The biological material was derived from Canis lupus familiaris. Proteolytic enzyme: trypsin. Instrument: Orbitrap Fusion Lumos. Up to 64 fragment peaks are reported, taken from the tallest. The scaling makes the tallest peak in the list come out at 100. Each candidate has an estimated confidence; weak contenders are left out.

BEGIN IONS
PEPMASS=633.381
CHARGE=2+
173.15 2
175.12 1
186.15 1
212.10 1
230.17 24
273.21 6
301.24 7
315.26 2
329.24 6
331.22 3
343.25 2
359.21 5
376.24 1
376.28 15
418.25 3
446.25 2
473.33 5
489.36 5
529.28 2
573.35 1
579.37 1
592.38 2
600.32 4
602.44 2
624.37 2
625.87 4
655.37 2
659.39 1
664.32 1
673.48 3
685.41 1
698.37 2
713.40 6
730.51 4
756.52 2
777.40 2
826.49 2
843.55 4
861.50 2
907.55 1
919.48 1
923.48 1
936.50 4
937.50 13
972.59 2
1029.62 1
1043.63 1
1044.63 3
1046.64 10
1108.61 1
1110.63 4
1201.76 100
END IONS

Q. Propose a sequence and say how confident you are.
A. [TMT6plex]-ESM[Oxidation]AIIK[TMT6plex]
Chance of being right: 99%
Also possible: n/a

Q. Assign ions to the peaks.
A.
m/z 376.28: y1+ +K[TMT6plex]
m/z 489.36: y2+ +I
m/z 602.44: y3+ +I
m/z 673.48: y4+ +A
m/z 907.55: y6+ +SM[Oxidation]
m/z 359.21: b1+ +[TMT6plex]-E
m/z 446.25: b2+ +S
m/z 664.32: b4+ +M[Oxidation]A
m/z 777.40: b5+ +I
m/z 756.52: y5-CH4SO+
m/z 843.55: y6-CH4SO+
m/z 529.28: b3-CH4SO+
m/z 600.32: b4-CH4SO+
m/z 713.40: b5-CH4SO+
m/z 826.49: b6-CH4SO+
m/z 331.22: a1+
m/z 418.25: a2+
m/z 624.37: precursor-H2O++
m/z 230.17: cleaved tag

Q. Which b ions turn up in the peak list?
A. b1, b2, b4 and b5.

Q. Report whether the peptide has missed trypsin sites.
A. Zero missed sites.

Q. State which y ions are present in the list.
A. y1, y2, y3, y4 and y6.